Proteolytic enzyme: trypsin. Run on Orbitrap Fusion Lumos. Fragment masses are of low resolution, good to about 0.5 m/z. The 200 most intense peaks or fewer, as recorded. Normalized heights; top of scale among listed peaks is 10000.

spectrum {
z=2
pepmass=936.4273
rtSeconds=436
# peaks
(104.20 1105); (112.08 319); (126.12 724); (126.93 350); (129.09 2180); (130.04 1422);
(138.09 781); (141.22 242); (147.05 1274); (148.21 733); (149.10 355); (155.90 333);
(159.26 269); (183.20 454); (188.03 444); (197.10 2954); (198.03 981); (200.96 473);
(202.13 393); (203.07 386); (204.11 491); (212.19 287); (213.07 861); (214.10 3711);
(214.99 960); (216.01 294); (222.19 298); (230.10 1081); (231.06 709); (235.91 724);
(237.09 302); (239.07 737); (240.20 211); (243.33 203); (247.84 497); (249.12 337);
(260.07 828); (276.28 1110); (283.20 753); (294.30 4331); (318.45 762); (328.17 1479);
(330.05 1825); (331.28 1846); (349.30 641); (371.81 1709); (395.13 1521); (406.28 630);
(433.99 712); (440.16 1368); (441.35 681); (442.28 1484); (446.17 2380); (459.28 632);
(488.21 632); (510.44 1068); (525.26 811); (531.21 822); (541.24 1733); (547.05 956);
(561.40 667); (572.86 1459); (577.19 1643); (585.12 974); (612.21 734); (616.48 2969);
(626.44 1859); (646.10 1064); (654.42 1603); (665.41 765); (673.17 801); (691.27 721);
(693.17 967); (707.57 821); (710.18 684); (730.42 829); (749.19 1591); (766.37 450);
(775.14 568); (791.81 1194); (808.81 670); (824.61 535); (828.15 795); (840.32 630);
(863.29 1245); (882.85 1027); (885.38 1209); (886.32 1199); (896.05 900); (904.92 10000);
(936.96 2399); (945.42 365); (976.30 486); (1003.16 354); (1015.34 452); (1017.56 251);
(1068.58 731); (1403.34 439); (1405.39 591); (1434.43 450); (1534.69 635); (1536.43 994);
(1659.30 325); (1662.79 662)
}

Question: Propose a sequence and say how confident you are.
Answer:
1. GRPMVISSGMQSMDTM(+15.99)K - confident

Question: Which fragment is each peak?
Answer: imm M 104.20; y1-H2O 129.09; y1 147.05; b2-NH3 197.10; b2 214.10; a3 283.20; y2 294.30; y3 395.13; b4 442.28; b5 541.24; b11²⁺ 572.86; b12²⁺ 616.48; a6 626.44; b6 654.42; y6-H2O 710.18; b16²⁺ 863.29; b9 885.38

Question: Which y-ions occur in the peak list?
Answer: y1, y2 and y3.